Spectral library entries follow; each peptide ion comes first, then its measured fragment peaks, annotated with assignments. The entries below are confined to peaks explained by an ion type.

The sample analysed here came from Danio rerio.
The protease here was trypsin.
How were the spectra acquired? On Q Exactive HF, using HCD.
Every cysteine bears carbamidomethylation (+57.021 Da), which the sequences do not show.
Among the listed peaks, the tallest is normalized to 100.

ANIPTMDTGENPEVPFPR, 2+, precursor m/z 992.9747
* pic 169.060 / 12 b(2)-NH3
* pic 186.088 / 55 b(2)
* pic 199.108 / 9 PT internal
* pic 272.171 / 13 y(2)
* pic 445.174 / 21 PTMD internal
* pic 516.294 / 100 y(4)
* pic 615.358 / 15 y(5)
* pic 834.882 / 11 y(15)-H2O++
* pic 841.461 / 43 y(7)
* pic 843.896 / 38 y(15)++
* pic 844.388 / 48 b(8)
* pic 900.435 / 14 y(16)++
* pic 955.493 / 20 y(8)
* pic 1141.561 / 23 y(10)
* pic 1242.608 / 15 y(11)
* pic 1357.632 / 22 y(12)
* pic 1488.687 / 15 y(13)
* pic 1686.777 / 48 y(15)
Reliability: 99%

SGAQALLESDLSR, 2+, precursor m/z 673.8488
* pic 145.061 / 11 b(2)
* pic 175.119 / 11 y(1)
* pic 200.103 / 16 AQ internal
* pic 201.124 / 15 LS internal
* pic 216.098 / 25 b(3)
* pic 229.119 / 10 DL internal
* pic 262.150 / 10 y(2)
* pic 344.155 / 15 b(4)
* pic 375.237 / 14 y(3)
* pic 397.183 / 10 b(5)-H2O
* pic 398.166 / 11 b(5)-NH3
* pic 415.194 / 24 b(5)
* pic 490.261 / 8 y(4)
* pic 510.271 / 10 b(6)-H2O
* pic 528.277 / 21 b(6)
* pic 557.297 / 10 y(10)-H2O++
* pic 577.293 / 41 y(5)
* pic 706.334 / 61 y(6)
* pic 819.419 / 100 y(7)
* pic 932.509 / 82 y(8)
* pic 1003.541 / 79 y(9)
Reliability: 99%

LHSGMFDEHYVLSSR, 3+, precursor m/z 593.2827
* pic 175.119 / 14 y(1)
* pic 223.155 / 21 a(2)
* pic 251.150 / 100 b(2)
* pic 338.183 / 13 b(3)
* pic 349.184 / 13 y(3)
* pic 431.233 / 14 y(7)++
* pic 462.267 / 38 y(4)
* pic 495.751 / 13 y(8)++
* pic 555.586 / 38 y(14)+++
* pic 561.335 / 59 y(5)
* pic 587.279 / 19 precursor-H2O+++
* pic 626.802 / 15 y(10)++
* pic 692.322 / 9 y(11)++
* pic 720.833 / 19 y(12)++
* pic 724.398 / 73 y(6)
* pic 755.339 / 14 y(13)-H2O++
* pic 764.346 / 90 y(13)++
* pic 917.384 / 9 b(8)
* pic 990.501 / 13 y(8)
* pic 1105.524 / 9 y(9)
* pic 1252.597 / 11 y(10)
Reliability: 99%